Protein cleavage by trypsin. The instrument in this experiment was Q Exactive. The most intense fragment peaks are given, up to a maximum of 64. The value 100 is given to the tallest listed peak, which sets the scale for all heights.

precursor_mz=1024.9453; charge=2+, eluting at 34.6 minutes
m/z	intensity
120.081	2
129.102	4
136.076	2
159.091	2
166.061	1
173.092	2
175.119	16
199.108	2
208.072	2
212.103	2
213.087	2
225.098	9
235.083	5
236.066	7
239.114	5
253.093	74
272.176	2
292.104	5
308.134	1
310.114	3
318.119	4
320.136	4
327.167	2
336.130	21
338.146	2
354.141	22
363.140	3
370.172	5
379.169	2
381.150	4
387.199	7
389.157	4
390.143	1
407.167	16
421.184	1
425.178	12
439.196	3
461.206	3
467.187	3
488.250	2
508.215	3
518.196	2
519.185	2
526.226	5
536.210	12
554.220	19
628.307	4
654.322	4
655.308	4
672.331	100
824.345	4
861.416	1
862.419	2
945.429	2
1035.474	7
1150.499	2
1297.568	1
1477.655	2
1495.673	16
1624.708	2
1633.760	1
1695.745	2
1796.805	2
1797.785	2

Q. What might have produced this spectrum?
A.
1. DHTAEPTFDTFDPSTPDR | 0.99

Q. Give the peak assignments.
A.
120.081,F immonium
173.092,int TA
175.119,y1
199.108,int PT
213.087,int DP
225.098,a2
235.083,b2-H2O
239.114,int HT
253.093,b2
336.130,b3-H2O
354.141,b3
370.172,y3-NH3
387.199,y3
407.167,b4-H2O
425.178,b4
439.196,int HTAE
461.206,int PTFD
488.250,y4
526.226,a5
536.210,b5-H2O
554.220,b5
654.322,y6-H2O
655.308,y6-NH3
672.331,y6
1035.474,y9
1150.499,y10
1297.568,y11
1477.655,y13-H2O
1495.673,y13
1624.708,y14
1695.745,y15
1796.805,y16

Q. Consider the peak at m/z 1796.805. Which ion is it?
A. Peak at m/z 1796.805, assigned y16: the last 16 residues (TAEPTFDTFDPSTPDR), charge 1+.